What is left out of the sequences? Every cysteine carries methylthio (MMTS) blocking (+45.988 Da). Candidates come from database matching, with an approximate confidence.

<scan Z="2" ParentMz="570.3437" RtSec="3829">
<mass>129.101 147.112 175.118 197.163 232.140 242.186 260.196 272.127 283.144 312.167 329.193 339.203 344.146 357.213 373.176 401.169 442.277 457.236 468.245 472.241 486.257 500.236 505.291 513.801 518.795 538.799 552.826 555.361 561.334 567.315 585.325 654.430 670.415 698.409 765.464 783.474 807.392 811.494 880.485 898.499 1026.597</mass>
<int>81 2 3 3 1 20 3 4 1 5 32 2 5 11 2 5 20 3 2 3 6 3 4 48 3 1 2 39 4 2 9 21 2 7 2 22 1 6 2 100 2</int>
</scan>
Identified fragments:
mz,ion
175.118,y1
232.140,y2
329.193,y3
442.277,y4
555.361,y5
654.430,y6
783.474,y7
898.499,y8
1026.597,y9
513.801,y9^2+
242.186,b2
357.213,b3
486.257,b4
585.325,b5
698.409,b6
811.494,b7
312.167,y3-17
765.464,y7-18
880.485,y8-18
505.291,y9-17^2+
339.203,b3-18
468.245,b4-18
567.315,b5-18
670.415,a6
561.334,p-18^2+
344.146,DEV internal
472.241,KDEV internal
Interpretation: LKDEVLLPGR [near certain, 99%]
PTMs: none | Precursor error: +1.6 ppm | Bond coverage: 9 of 9 | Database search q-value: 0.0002 | Species: Heligmosomoides polygyrus | Residues whose order the peaks leave open: none

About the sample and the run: The origin of the sample is Heligmosomoides polygyrus bakeri. Experimental condition: material: excretory-secretory products; time: L4 stage (6 days post infection). Proteins were proteolysed with trypsin. The mass spectrometer used for acquisition was LTQ Orbitrap Elite.